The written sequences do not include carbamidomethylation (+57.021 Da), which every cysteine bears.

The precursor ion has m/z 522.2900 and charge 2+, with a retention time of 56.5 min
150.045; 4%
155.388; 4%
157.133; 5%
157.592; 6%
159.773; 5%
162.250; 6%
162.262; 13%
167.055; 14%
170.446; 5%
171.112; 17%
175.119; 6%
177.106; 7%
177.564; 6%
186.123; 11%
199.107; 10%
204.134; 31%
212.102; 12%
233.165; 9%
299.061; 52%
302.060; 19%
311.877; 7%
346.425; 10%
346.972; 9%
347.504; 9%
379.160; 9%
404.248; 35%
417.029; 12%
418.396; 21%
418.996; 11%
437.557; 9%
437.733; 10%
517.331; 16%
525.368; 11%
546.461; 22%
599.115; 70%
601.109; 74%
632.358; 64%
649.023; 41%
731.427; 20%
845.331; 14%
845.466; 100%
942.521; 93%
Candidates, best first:
1. TPNVDISLGK	99%
PTMs: none | Calculated monoisotopic mass: 1042.5659 Da | Error: -0.4 ppm | Bonds covered: 7 of 9 | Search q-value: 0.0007
Marked peaks: {"845.466": "y8", "942.521": "y9", "632.358": "y6", "404.248": "y4", "204.134": "y2", "731.427": "y7", "171.112": "a2", "517.331": "y5", "212.102": "internal PN", "186.123": "y2-18", "199.107": "b2"}

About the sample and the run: Sample origin: Carassius carassius. Recorded for this sample: material: brain; extract: phosphopeptides (TiO2 enrichment). Digestion was done with trypsin. Instrument for these spectra: Q Exactive.